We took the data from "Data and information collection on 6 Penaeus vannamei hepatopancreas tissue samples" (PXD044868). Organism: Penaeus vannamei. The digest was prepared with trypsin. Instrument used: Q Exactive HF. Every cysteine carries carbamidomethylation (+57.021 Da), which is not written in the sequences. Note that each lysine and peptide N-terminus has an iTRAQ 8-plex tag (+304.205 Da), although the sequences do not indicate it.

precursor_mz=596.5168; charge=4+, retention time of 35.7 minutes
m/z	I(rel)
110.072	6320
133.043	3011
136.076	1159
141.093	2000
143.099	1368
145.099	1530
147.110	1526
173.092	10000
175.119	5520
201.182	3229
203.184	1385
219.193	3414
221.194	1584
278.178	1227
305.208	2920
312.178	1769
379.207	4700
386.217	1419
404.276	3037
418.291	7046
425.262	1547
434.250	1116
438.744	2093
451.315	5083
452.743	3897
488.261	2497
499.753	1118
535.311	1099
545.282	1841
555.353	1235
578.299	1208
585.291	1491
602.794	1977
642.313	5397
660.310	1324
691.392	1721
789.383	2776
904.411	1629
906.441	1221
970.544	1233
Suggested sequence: LHSDFANDDCDFGCLHR - 99%
Elemental formula: C93[13C]7H147N30[15N]O33S2
Theoretical neutral mass: 2382.0424 Da
Cleavages seen: 15 of 16
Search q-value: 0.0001
Source protein: Alpha-mannosidase (C7M84_021358, A0A3R7QZR3)
Taxon: Penaeus vannamei
Marked peaks:
ion	m/z
imm. H	110.072
imm. C(cam)	133.043
y1	175.119
b2^2	278.178
y2	312.178
b4^2	379.207
b1	418.291
y3	425.262
b5^2	452.743
b6^2	488.261
b7^2	545.282
b2	555.353
y4	585.291
b8^2	602.794
y5	642.313
b9^2	660.310
y6	789.383
y7	904.411